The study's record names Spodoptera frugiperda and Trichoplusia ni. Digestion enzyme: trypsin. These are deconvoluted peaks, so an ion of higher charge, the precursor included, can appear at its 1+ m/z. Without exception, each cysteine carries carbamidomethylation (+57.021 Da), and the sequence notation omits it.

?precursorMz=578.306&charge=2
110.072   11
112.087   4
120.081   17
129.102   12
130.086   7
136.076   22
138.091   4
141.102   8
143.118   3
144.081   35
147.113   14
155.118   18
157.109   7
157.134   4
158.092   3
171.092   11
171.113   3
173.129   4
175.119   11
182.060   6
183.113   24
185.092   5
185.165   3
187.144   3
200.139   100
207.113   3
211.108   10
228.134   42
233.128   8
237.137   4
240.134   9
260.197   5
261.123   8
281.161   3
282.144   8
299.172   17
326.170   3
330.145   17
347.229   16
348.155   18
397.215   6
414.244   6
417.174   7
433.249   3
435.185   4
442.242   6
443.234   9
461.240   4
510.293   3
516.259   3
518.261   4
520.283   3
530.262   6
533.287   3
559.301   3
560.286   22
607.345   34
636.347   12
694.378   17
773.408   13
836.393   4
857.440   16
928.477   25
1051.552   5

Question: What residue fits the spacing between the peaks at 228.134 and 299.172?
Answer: The interval measures 71.038 and matches alanine (A), residue mass 71.037.

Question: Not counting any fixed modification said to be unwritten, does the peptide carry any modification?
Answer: No, none.

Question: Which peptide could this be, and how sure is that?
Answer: NLAYSPYSIK
ID confidence: almost certain
Lower-ranked matches: -

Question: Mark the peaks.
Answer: y1-H2O at 129.102 | y1-NH3 at 130.086 | imm. Y at 136.076 | y1 at 147.113 | internal-SP at 185.092 | a2 at 200.139 | b2-NH3 at 211.108 | b2 at 228.134 | internal-PY-CO at 233.128 | y2 at 260.197 | internal-PY at 261.123 | b3-H2O at 281.161 | b3-NH3 at 282.144 | b3 at 299.172 | internal-YSP-H2O at 330.145 | y3 at 347.229 | internal-YSP at 348.155 | internal-SPYS at 435.185 | internal-PYSI at 461.240 | y4 at 510.293 | y5 at 607.345 | y6 at 694.378 | y7 at 857.440 | y8 at 928.477